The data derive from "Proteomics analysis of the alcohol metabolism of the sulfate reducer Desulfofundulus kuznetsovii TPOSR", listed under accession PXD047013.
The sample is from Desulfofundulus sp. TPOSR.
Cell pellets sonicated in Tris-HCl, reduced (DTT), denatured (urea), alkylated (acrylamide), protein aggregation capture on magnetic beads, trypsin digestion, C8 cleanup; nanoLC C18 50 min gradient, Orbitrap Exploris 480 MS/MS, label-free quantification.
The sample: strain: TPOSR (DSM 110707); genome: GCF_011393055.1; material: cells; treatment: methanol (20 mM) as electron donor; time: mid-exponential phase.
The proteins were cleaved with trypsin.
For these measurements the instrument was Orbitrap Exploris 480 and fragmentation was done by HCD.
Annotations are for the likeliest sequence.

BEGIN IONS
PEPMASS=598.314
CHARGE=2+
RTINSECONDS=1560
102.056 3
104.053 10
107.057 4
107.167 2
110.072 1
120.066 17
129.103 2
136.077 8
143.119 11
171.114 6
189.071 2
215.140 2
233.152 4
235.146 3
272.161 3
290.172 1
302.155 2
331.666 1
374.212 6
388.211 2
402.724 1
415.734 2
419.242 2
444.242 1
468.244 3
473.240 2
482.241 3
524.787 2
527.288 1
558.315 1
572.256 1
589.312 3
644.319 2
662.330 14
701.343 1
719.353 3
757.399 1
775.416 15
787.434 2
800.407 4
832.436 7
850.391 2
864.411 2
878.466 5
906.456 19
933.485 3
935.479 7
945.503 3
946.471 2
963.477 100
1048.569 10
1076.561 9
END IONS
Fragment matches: b8 (963.48), b7 (906.46), y1 (120.07), b6 (775.42), b5 (662.33), int(GI-28) (143.12), imm. M (104.05), a9 (1048.57), b9 (1076.56), imm. Y (136.08), a8 (935.48), int(GI) (171.11), a7 (878.47), y2 (233.15), y3-18 (272.16), y1-18 (102.06), a2 (235.15), y8 (933.49), parent-18^2 (589.31), b8^2 (482.24), b3 (419.24), b6^2 (388.21), int(LMG) (302.16), b8-18^2 (473.24), y2-18 (215.14), b5-18 (644.32), int(MG) (189.07), y3 (290.17), b5^2 (331.67), b6-18 (757.40)
Sequences that fit:
- YVRQDLMGIT (0.99)
Mods: none
Molecular formula: C52H86N14O16S
Theoretical neutral mass: 1194.6067 Da
Matched intensity: 84%
Precursor neutral mass: 1194.613 Da
Order not shown by the fragments: Y1-V2, Q4-D5